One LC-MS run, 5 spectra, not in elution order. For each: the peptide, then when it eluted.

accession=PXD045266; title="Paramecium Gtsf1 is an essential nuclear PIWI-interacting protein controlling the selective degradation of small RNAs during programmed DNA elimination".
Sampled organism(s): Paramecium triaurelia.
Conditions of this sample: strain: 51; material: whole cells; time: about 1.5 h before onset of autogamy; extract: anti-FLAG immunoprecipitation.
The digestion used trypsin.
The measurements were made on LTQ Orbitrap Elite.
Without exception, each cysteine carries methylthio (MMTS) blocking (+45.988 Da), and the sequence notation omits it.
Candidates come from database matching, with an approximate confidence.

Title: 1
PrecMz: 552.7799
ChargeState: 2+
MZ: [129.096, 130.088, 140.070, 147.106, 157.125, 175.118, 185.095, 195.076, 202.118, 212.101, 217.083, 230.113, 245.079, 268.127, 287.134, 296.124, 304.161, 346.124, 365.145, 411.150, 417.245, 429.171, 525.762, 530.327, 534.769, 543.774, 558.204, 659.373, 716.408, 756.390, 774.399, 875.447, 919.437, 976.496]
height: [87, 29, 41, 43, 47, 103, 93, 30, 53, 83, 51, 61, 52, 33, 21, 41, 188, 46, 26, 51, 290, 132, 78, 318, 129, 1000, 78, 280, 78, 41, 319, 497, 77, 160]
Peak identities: y1 at 175.118; a2 at 202.118; b2-H2O at 212.101; internal-TD at 217.083; b2 at 230.113; internal-DE at 245.079; y2-NH3 at 287.134; y2 at 304.161; internal-TDE at 346.124; y3 at 417.245; y4 at 530.327; prec-H2O++ at 543.774; b5-NH3 at 558.204; y5 at 659.373; y6-H2O at 756.390; y6 at 774.399; y7 at 875.447; y8 at 976.496
Sequence: QTTDELIER
P(correct): 99%
Lower-ranked matches: none in contention
RT: 45.5 min

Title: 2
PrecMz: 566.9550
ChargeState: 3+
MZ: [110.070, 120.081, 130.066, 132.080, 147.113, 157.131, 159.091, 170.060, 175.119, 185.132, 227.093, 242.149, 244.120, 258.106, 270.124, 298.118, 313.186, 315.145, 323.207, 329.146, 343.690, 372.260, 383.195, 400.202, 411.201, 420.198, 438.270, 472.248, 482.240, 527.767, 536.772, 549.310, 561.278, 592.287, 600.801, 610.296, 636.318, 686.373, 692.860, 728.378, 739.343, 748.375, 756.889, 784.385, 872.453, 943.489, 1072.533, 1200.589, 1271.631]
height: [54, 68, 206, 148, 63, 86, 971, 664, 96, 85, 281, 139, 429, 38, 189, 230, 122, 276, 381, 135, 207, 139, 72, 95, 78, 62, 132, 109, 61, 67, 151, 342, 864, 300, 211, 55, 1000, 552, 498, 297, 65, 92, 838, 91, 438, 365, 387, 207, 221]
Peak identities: imm. H at 110.070; imm. F at 120.081; imm. W at 159.091; y1 at 175.119; internal-GAI at 242.149; internal-QE at 258.106; internal-IAQ at 313.186; b3 at 315.145; internal-AQE at 329.146; y5++ at 343.690; y7++ at 472.248; y8-H2O++ at 527.767; y8++ at 536.772; y4 at 549.310; prec-NH3+++ at 561.278; y9-NH3++ at 592.287; y9++ at 600.801; b6-NH3 at 610.296; y10++ at 636.318; y5 at 686.373; y11++ at 692.860; y12++ at 728.378; b7-NH3 at 739.343; y13-NH3++ at 748.375; y13++ at 756.889; y6 at 872.453; y7 at 943.489; y8 at 1072.533; y9 at 1200.589; y10 at 1271.631
Sequence: WGAIAQEAWHNIFR
P(correct): 99%
Lower-ranked matches: none in contention
RT: 112.3 min

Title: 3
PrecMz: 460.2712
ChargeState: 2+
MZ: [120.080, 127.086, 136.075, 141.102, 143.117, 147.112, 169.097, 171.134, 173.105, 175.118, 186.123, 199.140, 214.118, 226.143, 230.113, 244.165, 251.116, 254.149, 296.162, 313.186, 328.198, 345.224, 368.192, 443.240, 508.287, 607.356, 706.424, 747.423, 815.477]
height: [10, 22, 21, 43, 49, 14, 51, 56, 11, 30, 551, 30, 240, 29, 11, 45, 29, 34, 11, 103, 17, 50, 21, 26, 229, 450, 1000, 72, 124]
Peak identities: imm. Y at 136.075; y1 at 175.118; a2 at 186.123; b2 at 214.118; b3-NH3 at 296.162; b3 at 313.186; y3-NH3 at 328.198; y3 at 345.224; y4 at 508.287; y5 at 607.356; y6 at 706.424
Sequence: NVVVYGLR
P(correct): 99%
Lower-ranked matches: none in contention
RT: 55.4 min

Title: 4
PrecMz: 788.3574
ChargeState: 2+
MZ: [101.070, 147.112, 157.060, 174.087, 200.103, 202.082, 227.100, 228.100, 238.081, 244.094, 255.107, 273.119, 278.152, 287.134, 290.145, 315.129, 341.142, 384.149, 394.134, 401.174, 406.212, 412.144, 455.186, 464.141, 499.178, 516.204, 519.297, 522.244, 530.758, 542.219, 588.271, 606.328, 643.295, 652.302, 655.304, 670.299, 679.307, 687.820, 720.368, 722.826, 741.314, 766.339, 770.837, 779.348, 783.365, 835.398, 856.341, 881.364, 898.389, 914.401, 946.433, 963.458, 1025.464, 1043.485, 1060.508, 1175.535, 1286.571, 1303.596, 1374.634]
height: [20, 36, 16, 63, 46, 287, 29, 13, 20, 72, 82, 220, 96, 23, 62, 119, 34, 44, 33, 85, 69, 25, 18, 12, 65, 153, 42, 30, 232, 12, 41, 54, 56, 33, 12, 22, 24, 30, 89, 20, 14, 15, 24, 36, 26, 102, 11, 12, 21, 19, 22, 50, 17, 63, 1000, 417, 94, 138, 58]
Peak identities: imm. Q at 101.070; y1 at 147.112; a2 at 174.087; internal-AQ at 200.103; b2 at 202.082; internal-QD at 244.094; b3-H2O at 255.107; b3 at 273.119; y2 at 278.152; internal-SAQ at 287.134; internal-AQD at 315.129; b4-NH3 at 384.149; b4 at 401.174; y3 at 406.212; internal-PQDN at 455.186; b5-NH3 at 499.178; b5 at 516.204; y4 at 519.297; y9-NH3++ at 522.244; y9++ at 530.758; internal-PQDNS at 542.219; y10++ at 588.271; y5 at 606.328; y11-H2O++ at 643.295; y11++ at 652.302; internal-PQDNSL at 655.304; y12-NH3++ at 679.307; y12++ at 687.820; y6 at 720.368; y13-NH3++ at 722.826; b7 at 741.314; prec-H2O++ at 779.348; y7 at 835.398; b8 at 856.341; y8-NH3 at 946.433; y8 at 963.458; y9-NH3 at 1043.485; y9 at 1060.508; y10 at 1175.535; y11-NH3 at 1286.571; y11 at 1303.596; y12 at 1374.634
Sequence: NSAQDPQDNSLQMK
P(correct): 99%
Lower-ranked matches: none in contention
RT: 41.8 min

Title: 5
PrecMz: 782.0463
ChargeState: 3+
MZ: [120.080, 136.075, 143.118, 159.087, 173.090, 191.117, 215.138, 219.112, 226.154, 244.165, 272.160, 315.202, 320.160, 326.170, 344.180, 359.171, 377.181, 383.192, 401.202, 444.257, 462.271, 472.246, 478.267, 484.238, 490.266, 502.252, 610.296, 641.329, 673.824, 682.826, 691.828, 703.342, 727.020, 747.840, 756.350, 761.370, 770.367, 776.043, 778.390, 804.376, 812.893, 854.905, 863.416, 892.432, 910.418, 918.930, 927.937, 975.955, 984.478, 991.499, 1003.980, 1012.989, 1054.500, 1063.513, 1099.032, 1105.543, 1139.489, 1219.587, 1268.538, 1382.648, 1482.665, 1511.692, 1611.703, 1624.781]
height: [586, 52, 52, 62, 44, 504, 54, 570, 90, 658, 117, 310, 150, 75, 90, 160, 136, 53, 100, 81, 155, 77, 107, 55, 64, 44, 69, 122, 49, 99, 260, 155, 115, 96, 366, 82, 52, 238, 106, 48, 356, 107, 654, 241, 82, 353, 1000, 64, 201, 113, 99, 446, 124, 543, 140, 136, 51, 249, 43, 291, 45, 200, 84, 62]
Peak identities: imm. F at 120.080; imm. Y at 136.075; a2 at 191.117; internal-TL at 215.138; b2 at 219.112; y2-H2O at 226.154; y2 at 244.165; internal-TGI at 272.160; y3 at 315.202; b3 at 320.160; internal-IET-H2O at 326.170; internal-IET at 344.180; b4-H2O at 359.171; b4 at 377.181; internal-TGIE at 401.202; a5 at 462.271; y4 at 478.267; b5 at 490.266; y10++ at 610.296; y5 at 641.329; y11++ at 691.828; y12-NH3++ at 747.840; y12++ at 756.350; prec-H2O+++ at 776.043; y6 at 778.390; y13-NH3++ at 804.376; y13++ at 812.893; y14-NH3++ at 854.905; y14++ at 863.416; y7 at 892.432; y15-H2O++ at 918.930; y15++ at 927.937; y16++ at 984.478; y8 at 991.499; y17-H2O++ at 1003.980; y17++ at 1012.989; y18-H2O++ at 1054.500; y18++ at 1063.513; y19++ at 1099.032; y9 at 1105.543; y10 at 1219.587; y11 at 1382.648; y12 at 1511.692; y13 at 1624.781
Sequence: FATGIETLEYNNVNHYYAPK
P(correct): 99%
Lower-ranked matches: none in contention
RT: 86.1 min